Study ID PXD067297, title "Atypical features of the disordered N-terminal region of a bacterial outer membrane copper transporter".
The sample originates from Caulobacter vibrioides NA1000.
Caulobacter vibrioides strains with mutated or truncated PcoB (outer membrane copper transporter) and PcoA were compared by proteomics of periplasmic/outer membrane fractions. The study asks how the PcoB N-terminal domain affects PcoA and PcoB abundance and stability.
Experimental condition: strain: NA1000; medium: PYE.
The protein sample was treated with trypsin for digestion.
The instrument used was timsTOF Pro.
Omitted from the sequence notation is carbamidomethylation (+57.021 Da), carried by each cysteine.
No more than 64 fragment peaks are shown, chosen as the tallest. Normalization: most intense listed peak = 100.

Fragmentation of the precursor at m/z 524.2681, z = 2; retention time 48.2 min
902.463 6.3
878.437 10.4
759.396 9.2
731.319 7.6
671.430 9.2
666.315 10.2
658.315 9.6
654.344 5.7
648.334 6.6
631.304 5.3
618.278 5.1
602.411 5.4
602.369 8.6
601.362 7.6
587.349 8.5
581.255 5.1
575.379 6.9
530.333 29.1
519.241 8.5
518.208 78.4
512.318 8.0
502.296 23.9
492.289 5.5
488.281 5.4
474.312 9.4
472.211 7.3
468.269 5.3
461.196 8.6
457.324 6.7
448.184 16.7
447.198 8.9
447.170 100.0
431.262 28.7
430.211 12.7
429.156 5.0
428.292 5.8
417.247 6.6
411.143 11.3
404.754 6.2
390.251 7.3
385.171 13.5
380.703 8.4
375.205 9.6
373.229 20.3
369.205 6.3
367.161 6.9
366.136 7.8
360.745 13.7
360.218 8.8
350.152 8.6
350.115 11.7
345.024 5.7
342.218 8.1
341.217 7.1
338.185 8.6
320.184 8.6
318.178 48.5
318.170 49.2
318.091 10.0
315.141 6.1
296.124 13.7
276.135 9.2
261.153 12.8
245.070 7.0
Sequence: GLFLVAPSED, confident, 99%
Modifications: none
Chemical formula: C48H74N10O16
Calculated monoisotopic mass: 1046.5284 Da
Precursor mass error: -6.5 ppm
Backbone bonds with an ion: 5 of 9
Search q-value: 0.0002
Fragment assignments: 318.178 b3, 350.115 y3, 385.171 int APSE, 429.156 y4-H2O, 431.262 b4, 447.170 y4, 512.318 b5-H2O, 518.208 y5, 530.333 b5, 601.362 b6